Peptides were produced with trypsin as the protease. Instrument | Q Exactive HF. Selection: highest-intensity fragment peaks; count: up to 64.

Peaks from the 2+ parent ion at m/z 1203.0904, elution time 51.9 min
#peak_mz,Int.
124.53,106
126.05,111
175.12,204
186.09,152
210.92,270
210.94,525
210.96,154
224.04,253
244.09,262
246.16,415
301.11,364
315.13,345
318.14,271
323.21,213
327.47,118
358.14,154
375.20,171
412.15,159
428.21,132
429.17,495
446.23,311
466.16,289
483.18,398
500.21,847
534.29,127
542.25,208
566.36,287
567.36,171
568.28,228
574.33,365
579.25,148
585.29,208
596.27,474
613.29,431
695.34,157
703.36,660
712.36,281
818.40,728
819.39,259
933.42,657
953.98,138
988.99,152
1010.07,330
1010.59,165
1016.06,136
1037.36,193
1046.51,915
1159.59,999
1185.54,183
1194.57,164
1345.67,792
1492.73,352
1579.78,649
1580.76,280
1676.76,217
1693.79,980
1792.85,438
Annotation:
- y1, 175.12
- y2, 246.16
- y3, 375.20
- y4, 446.23
- y5, 574.33
- y6, 703.36
- y7, 818.40
- y8, 933.42
- y9, 1046.51
- y10, 1159.59
- y11, 1345.67
- y12, 1492.73
- y13, 1579.78
- y14, 1693.79
- y15, 1792.85
- y17++, 988.99
- b2, 186.09
- b3, 301.11
- b4, 429.17
- b5, 500.21
- b6, 613.29
- b7, 712.36
- y14-NH3, 1676.76
- b4-NH3, 412.15
- b5-NH3, 483.18
- b6-NH3, 596.27
- b7-NH3, 695.34
- p-NH3++, 1194.57
- internal DQ, 244.09
- internal DQA, 315.13
- internal NDQ, 358.14
- internal DQAL, 428.21
First choice: ANDQALVNSFWLLDDEKAEAR
Estimated confidence: 0.99
Modifications: none; Bonds covered: 19 of 20; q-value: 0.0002